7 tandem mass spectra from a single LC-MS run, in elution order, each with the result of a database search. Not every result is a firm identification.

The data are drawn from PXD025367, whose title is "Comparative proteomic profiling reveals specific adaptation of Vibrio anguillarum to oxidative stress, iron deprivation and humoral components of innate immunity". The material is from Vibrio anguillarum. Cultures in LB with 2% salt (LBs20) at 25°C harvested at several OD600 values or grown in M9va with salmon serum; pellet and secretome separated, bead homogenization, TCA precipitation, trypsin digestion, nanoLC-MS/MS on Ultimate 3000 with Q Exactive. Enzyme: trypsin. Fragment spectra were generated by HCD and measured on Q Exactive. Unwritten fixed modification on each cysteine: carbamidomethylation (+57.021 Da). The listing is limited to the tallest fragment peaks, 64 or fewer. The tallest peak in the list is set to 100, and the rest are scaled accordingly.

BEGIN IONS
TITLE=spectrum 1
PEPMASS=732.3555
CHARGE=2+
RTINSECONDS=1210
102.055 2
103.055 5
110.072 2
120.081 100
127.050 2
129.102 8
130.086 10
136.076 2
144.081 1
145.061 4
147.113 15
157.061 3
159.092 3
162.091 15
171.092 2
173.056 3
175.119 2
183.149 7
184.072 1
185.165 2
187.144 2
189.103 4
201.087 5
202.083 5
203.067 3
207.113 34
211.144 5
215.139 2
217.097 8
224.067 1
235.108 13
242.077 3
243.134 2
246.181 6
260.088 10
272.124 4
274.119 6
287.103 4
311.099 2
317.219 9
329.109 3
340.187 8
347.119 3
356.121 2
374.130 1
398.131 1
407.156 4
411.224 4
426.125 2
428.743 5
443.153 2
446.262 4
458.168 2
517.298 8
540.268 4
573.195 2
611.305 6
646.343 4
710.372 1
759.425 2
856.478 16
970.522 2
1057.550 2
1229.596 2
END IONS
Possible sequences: {"FSGDSNPLEAEAVK": "secure"}
Molecular formula: C63H98N16O24
Share of listed intensity explained: 84%
Peaks accounted for:
147.113 y1
246.181 y2
317.219 y3
446.262 y4
517.298 y5
646.343 y6
759.425 y7
856.478 y8
428.743 y8^2+
970.522 y9
1057.550 y10
1229.596 y12
235.108 b2
407.156 b4
129.102 y1-18
130.086 y1-17
217.097 b2-18
274.119 b3-18
207.113 a2
127.050 int. SG-18
145.061 int. SG
173.056 int. GD
183.149 int. PL-28
184.072 int. SN-18
201.087 int. EA
202.083 int. SN
203.067 int. DS
211.144 int. PL
215.139 int. LE-28
242.077 int. SGD-18
243.134 int. LE
260.088 int. SGD
272.124 int. AEA
340.187 int. PLE
347.119 int. SGDS
374.130 int. GDSN
411.224 int. PLEA
540.268 int. PLEAE
611.305 int. PLEAEA
102.055 Imm-E
120.081 Imm-F

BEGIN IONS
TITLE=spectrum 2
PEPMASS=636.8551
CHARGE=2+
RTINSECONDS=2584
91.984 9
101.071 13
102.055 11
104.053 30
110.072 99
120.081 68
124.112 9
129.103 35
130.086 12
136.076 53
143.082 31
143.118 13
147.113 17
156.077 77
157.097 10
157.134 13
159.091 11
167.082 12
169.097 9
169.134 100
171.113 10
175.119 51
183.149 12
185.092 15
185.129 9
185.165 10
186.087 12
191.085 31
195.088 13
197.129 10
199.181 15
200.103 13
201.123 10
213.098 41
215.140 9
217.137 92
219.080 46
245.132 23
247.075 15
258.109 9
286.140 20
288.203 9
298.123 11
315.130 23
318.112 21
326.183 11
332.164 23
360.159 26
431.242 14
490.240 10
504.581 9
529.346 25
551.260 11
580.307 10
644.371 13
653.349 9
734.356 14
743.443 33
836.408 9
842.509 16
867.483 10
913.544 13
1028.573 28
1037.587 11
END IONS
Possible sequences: {"IMDAVVDQLLR": "secure"}
Molecular formula: C55H97N15O17S
Share of listed intensity explained: 31%
Peaks accounted for:
175.119 y1
288.203 y2
529.346 y4
644.371 y5
743.443 y6
842.509 y7
913.544 y8
1028.573 y9
580.307 y10^2+
245.132 b2
360.159 b3
217.137 a2
332.164 a3
286.140 int. DAV
318.112 int. MDA
101.071 Imm-Q
104.053 Imm-M

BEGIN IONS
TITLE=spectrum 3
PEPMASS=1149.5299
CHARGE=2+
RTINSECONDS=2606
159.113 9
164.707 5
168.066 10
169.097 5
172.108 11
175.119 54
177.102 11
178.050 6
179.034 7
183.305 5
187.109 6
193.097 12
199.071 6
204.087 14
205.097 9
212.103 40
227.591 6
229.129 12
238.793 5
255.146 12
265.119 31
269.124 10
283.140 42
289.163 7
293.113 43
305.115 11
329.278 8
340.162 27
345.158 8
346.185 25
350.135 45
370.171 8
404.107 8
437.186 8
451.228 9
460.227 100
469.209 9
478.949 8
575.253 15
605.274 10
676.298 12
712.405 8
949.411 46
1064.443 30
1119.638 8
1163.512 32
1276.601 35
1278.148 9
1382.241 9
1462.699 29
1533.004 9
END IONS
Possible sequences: {"YEGFGPGGASVIVDCLTDNGNR": "secure"}
Molecular formula: C97H148N28O35S
Share of listed intensity explained: 71%
Peaks accounted for:
175.119 y1
289.163 y2
346.185 y3
460.227 y4
575.253 y5
676.298 y6
949.411 y8
1064.443 y9
1163.512 y10
1276.601 y11
1462.699 y13
293.113 b2
350.135 b3
265.119 a2
159.113 int. SV-28
169.097 int. SV-18
177.102 int. GF-28
187.109 int. SV
205.097 int. GF
212.103 int. GPG
269.124 int. GPGG
283.140 int. PGGA
370.171 int. PGGAS

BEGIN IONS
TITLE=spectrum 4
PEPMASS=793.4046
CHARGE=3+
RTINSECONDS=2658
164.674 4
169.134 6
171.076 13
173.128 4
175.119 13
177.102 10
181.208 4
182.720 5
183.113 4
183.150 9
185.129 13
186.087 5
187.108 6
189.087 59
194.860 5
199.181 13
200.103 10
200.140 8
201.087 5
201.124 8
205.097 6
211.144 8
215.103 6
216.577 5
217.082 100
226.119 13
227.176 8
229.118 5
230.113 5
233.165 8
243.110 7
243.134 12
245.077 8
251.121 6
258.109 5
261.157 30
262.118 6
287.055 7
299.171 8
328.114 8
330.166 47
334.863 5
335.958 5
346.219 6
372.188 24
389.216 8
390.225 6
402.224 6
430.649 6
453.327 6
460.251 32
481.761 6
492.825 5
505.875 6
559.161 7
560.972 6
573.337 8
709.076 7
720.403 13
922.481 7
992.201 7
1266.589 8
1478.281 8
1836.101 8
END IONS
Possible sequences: {"SELLEDEAKQEALAMFLAQNK": "probable"}
Molecular formula: C103H168N26O36S
Share of listed intensity explained: 59%
Peaks accounted for:
261.157 y2
389.216 y3
460.251 y4
573.337 y5
720.403 y6
922.481 y8
217.082 b2
330.166 b3
372.188 y3-17
189.087 a2
185.129 int. AL
199.181 int. LL-28
200.103 int. AQ
200.140 int. AK
201.087 int. EA
227.176 int. LL
230.113 int. QE-28
243.110 int. QN
243.134 int. EL
245.077 int. ED
258.109 int. QE

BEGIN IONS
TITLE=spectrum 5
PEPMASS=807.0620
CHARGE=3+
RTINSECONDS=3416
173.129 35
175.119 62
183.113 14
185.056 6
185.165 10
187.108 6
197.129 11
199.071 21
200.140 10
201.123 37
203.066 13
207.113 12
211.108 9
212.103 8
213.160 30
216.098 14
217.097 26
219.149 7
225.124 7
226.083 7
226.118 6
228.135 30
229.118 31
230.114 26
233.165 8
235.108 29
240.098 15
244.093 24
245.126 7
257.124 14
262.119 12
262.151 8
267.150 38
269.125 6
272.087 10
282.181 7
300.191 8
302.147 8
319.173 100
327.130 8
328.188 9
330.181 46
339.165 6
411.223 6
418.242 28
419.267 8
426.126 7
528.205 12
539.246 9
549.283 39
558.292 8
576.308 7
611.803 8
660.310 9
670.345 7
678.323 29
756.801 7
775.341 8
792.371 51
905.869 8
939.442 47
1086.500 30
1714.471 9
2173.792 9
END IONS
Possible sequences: {"FSLVEVQQSDSLFFNEMVGSR": "secure"}
Molecular formula: C107H163N27O35S
Share of listed intensity explained: 76%
Peaks accounted for:
175.119 y1
262.151 y2
319.173 y3
418.242 y4
549.283 y5
678.323 y6
792.371 y7
939.442 y8
1086.500 y9
235.108 b2
576.308 b5
245.126 y2-17
302.147 y3-17
660.310 y6-18
775.341 y7-17
217.097 b2-18
330.181 b3-18
558.292 b5-18
207.113 a2
173.129 int. SL-28
183.113 int. SL-18
185.056 int. SD-18
185.165 int. LV-28
200.140 int. VQ-28
201.123 int. SL
203.066 int. SD
211.108 int. VE-18
213.160 int. LV
216.098 int. QS
226.083 int. NE-18
228.135 int. VQ
229.118 int. VE
244.093 int. NE
257.124 int. QQ
262.119 int. FN
282.181 int. SLV-18
300.191 int. SLV
328.188 int. VEV

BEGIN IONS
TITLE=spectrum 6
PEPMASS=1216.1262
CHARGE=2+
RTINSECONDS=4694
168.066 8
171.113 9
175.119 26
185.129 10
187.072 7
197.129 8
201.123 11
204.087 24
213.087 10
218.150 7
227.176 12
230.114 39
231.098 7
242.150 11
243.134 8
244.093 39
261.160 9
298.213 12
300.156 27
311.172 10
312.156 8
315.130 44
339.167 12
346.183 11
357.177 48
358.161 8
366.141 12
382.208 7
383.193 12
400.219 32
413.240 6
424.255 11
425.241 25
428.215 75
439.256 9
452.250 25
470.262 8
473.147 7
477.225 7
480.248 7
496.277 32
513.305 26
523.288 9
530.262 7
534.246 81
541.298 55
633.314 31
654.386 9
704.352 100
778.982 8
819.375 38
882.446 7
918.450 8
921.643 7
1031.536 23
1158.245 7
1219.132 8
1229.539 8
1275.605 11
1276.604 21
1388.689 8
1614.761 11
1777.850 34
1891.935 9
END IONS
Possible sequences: {"IGADALIFQNLEDLVDAVGMGNR": "secure"}
Molecular formula: C105H171N29O35S
Share of listed intensity explained: 69%
Peaks accounted for:
175.119 y1
346.183 y3
477.225 y4
534.246 y5
633.314 y6
704.352 y7
819.375 y8
918.450 y9
1031.536 y10
1275.605 y12
1388.689 y13
1777.850 y16
171.113 b2
242.150 b3
357.177 b4
428.215 b5
541.298 b6
654.386 b7
339.167 b4-18
523.288 b6-18
400.219 a5
513.305 a6
185.129 int. AL
187.072 int. AD
227.176 int. LI
243.134 int. LE
244.093 int. GAD
261.160 int. IF
298.213 int. ALI
300.156 int. DAL
315.130 int. GADA
358.161 int. LED
413.240 int. DALI

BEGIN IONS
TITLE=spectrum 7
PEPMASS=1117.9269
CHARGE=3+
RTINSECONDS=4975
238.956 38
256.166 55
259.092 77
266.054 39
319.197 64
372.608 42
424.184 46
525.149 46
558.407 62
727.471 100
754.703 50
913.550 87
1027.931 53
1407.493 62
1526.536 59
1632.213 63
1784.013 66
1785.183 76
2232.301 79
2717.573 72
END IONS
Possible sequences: {"AALQVGGVADLDDDLVEEVTSLVEWPVVLTAK": "uncertain"}
Peaks accounted for:
319.197 y3
727.471 y7
913.550 y8
256.166 b3